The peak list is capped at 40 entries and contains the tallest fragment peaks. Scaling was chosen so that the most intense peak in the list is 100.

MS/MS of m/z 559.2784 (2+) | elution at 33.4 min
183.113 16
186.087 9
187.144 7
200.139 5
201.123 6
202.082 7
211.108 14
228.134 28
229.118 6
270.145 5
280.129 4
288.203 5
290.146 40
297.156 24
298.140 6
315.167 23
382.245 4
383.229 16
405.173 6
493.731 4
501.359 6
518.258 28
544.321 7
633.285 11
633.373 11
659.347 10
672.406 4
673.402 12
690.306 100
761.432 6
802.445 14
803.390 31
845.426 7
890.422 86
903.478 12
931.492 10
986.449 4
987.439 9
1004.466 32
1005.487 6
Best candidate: INSLGDLDDR
Chance of being right: 99%
Lower-ranked matches: nothing close
Intensity explained: 76%
Bond coverage: 8 of 9
Protein: Histidine--tRNA ligase (hisS, Q8KFT6)
Organism: Chlorobaculum tepidum
Order not fixed by the main ion series: D9-R10
Assigned peaks: int. SL-H2O 183.113, a2 200.139, int. SL 201.123, int. NS 202.082, b2-NH3 211.108, b2 228.134, int. DL 229.118, y2 290.146, b3-H2O 297.156, b3-NH3 298.140, b3 315.167, y3 405.173, y9-H2O 2+ 493.731, y4 518.258, y5 633.285, y6 690.306, y7 803.390, y8 890.422, y9-H2O 986.449, y9-NH3 987.439, y9 1004.466

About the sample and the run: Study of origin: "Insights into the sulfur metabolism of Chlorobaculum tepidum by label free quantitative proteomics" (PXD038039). The material is from Chlorobaculum tepidum TLS. Experimental condition: material: extracellular sulfur globules; time: 40 hours post incubation. The digesting enzyme was trypsin. Fragmentation technique: HCD.